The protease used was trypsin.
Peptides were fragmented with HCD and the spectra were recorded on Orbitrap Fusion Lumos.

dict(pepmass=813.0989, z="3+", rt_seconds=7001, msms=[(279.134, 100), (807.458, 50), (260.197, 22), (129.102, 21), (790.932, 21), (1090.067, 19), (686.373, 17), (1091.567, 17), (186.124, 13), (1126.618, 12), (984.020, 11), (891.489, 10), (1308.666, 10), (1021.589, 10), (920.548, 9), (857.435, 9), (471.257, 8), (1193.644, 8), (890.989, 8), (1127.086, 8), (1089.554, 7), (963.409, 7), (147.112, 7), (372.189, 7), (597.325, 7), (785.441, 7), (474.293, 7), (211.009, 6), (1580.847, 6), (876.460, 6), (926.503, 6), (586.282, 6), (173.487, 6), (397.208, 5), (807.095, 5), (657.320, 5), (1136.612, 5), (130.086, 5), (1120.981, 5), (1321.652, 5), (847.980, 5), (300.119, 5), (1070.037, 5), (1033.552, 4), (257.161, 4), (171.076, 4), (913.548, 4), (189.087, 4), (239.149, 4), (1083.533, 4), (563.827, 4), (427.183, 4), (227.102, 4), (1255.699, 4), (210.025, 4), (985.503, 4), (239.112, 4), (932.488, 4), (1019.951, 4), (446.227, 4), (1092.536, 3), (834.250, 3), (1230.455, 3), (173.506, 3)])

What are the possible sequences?
  GKADVDASLPEVEGGVKVPDVDIK	firm

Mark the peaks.
129.10  y1-H2O+
130.09  y1-NH3+
147.11  y1+
186.12  b2+
239.15  b3-H2O+
257.16  b3+
260.20  y2+
372.19  b4+
427.18  internal PDVD
471.26  b5+
474.29  y4+
563.83  y11++
586.28  b6+
657.32  b7+
686.37  y6+
785.44  y7+
790.93  y15++
807.10  precursor-H2O+++
857.44  b9+
876.46  b18++
890.99  y17++
891.49  y17++ isotope
926.50  y18++
984.02  y19++
1033.55  y20++
1083.53  b11+
1089.55  b22++
1255.70  y12+
1580.85  y15+